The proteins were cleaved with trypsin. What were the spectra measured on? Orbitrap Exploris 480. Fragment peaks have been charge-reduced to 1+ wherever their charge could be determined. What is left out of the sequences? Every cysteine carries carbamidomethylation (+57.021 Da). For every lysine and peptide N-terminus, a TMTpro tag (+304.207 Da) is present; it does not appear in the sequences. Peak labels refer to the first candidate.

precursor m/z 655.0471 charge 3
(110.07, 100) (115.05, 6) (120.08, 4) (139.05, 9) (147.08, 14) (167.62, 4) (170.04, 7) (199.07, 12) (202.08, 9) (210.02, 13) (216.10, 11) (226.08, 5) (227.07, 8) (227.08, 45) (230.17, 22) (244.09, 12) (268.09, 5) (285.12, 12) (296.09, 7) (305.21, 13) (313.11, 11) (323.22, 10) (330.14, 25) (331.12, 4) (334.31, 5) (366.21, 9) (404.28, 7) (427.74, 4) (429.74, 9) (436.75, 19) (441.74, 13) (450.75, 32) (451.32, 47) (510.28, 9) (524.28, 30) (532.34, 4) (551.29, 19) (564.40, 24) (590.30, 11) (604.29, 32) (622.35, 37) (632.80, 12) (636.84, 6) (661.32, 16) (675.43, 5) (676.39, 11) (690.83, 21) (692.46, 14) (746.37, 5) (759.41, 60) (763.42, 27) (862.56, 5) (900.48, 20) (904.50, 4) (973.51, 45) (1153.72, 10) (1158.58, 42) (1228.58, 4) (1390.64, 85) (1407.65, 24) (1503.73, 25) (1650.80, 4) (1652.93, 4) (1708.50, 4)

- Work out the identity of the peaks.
  y1 451.32
y2 564.40
y3 692.46
y5 862.56
b1 404.28
b3 622.35
b4 759.41
b5^2 429.74
b6 973.51
b7^2 551.29
b8 1158.58
y3-NH3 675.43
imm H 110.07
tag ion 305.21

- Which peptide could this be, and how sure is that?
  VM(+15.99)AHVDQGIQIK [confident, 99%]

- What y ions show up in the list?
  y1, y2, y3 and y5.

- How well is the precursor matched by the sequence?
  The m/z should be 655.0479 in theory, so the error is -1.2 ppm.

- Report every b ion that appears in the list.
  b1, b3, b4, b5, b6, b7 and b8.

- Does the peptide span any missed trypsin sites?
  It has none.